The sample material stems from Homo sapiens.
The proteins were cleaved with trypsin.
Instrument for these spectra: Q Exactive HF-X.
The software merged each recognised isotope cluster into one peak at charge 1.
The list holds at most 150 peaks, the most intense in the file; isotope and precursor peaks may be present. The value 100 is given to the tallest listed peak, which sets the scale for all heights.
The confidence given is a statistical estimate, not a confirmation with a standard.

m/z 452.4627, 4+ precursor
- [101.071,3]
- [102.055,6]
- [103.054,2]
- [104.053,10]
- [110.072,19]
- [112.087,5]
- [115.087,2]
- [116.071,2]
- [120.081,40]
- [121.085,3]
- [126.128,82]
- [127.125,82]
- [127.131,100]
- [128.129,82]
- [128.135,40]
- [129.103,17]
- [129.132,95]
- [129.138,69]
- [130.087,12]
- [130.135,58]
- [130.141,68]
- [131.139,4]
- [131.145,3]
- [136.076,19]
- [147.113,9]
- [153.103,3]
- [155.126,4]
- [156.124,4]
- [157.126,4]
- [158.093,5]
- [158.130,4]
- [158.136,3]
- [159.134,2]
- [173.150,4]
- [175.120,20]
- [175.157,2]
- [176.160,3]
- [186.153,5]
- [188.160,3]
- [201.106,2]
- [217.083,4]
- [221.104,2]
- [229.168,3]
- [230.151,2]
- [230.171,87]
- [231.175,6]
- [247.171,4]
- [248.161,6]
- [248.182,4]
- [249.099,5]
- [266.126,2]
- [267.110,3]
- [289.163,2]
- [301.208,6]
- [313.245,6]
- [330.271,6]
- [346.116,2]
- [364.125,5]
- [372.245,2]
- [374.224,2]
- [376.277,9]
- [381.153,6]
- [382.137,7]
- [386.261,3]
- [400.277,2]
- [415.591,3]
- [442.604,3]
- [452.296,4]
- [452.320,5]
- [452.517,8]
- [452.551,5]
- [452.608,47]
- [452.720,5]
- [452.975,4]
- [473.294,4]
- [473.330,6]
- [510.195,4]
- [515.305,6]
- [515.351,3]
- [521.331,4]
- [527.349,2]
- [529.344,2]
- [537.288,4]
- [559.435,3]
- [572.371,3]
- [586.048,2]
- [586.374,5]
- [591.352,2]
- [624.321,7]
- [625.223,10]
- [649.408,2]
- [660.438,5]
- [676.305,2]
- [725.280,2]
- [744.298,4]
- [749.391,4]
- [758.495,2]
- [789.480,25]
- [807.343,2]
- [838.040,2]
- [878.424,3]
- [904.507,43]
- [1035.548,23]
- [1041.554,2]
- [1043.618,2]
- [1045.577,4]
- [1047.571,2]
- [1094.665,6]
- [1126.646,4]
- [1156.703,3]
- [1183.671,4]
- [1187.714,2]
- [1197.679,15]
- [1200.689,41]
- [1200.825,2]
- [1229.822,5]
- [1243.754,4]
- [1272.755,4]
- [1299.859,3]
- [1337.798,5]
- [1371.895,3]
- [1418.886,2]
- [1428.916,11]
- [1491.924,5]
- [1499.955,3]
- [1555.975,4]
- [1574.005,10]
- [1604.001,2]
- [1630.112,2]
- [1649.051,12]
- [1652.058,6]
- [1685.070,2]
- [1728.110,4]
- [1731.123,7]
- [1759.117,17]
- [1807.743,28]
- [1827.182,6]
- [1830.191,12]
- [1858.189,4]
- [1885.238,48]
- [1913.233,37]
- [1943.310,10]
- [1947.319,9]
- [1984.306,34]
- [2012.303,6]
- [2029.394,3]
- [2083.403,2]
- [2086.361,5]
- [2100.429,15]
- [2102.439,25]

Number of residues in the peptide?
The peptide has 12 residues.

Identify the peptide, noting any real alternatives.
* DEHQDFMDEQK(tmt)R: 0.99

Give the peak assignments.
y1 175.120; y3 660.438; y4 789.480; y5 904.507; y6 1035.548; b3 382.137; b4 510.195; b5 625.223; y1-NH3 158.093; y2-NH3 515.351; b3-H2O 364.125; a2 217.083; internal-HQD 381.153; immonium Q 101.071; immonium E 102.055; immonium M 104.053; immonium H 110.072; immonium R-NH3 112.087; immonium F 120.081; tag ion 230.171; reporter ion 126.128; reporter ion 127.125; reporter ion 127.131; reporter ion 128.129; reporter ion 128.135; reporter ion 129.132; reporter ion 129.138; reporter ion 130.135; reporter ion 130.141; reporter ion 131.139; reporter ion 131.145; immonium F iso1 121.085; tag ion iso1 231.175